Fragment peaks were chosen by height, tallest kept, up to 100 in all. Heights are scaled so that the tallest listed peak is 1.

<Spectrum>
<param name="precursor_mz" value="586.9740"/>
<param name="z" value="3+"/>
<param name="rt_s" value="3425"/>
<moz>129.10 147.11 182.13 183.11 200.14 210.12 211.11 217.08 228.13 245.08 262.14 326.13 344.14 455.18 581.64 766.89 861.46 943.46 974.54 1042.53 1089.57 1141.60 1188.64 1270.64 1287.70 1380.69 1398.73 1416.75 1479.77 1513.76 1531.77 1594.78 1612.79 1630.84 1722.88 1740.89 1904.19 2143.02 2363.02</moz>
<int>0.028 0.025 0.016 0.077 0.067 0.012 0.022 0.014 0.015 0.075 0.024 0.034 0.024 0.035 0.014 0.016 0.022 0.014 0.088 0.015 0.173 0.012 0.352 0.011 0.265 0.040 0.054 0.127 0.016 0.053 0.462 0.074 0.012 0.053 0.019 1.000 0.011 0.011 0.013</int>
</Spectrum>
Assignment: QVDEVVDIMRVNVDK 99%
Precursor mass error: +1.1 ppm
Residues whose order the peaks leave open: M9-V13
Peak labels: 147.11 (y1), 262.14 (y2), 861.46 (y7), 974.54 (y8), 1089.57 (y9), 1188.64 (y10), 1287.70 (y11), 1416.75 (y12), 1531.77 (y13), 1630.84 (y14), 228.13 (b2), 1612.79 (b14), 129.10 (y1-H2O), 1398.73 (y12-H2O), 1513.76 (y13-H2O), 210.12 (b2-H2O), 211.11 (b2-NH3), 326.13 (b3-NH3), 455.18 (b4-NH3), 1380.69 (b12-H2O), 1479.77 (b13-H2O), 1594.78 (b14-H2O), 200.14 (a2), 217.08 (internal DE-CO), 245.08 (internal DE), 344.14 (internal VDE)

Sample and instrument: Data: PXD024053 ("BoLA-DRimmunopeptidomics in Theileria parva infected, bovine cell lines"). Sample organism: Bos taurus. No protease was used to prepare these peptides.